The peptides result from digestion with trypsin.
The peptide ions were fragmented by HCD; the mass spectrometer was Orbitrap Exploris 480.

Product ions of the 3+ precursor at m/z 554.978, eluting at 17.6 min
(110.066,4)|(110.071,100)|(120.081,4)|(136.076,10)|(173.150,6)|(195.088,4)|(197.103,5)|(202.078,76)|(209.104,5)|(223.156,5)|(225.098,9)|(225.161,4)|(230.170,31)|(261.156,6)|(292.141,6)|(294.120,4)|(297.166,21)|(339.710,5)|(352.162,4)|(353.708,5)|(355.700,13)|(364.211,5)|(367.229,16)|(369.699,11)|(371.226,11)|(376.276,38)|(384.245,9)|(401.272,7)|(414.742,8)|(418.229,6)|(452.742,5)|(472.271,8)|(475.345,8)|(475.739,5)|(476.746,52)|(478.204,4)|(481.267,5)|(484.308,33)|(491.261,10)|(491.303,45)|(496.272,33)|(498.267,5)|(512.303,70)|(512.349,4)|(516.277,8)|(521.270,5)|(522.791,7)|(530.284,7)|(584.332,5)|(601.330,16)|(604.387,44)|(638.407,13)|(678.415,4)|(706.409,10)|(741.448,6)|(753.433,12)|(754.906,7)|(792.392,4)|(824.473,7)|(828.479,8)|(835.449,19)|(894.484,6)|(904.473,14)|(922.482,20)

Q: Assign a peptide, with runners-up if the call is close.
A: (+229.16)-HEPLESHIDK(+229.16)
Confidence: very high, 99%

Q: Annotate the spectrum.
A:
- imm(H), 110.071
- int. SH-CO, 197.103
- int. SH, 225.098
- intact tag, 230.170
- b3(2+), 297.166
- b4(2+), 353.708
- b1, 367.229
- y4(2+), 371.226
- y1, 376.276
- y5(2+), 414.742
- b5(2+), 418.229
- b6-H2O(2+), 452.742
- y2, 491.303
- b2, 496.272
- b7-H2O(2+), 521.270
- y8(2+), 584.332
- y3, 604.387
- a4, 678.415
- b4, 706.409
- y4, 741.448
- y5, 828.479
- b5, 835.449
- a6, 894.484
- b6-H2O, 904.473
- b6, 922.482

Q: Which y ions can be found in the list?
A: y1, y2, y3, y4, y5 and y8.

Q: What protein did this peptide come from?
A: Ribosome-associated translation inhibitor RaiA (EU348_02205, A0A411DI38, Chryseobacterium indologenes), residues 13 to 22 (shared; other genes: 1).

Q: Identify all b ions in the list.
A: b1, b2, b3, b4, b5 and b6.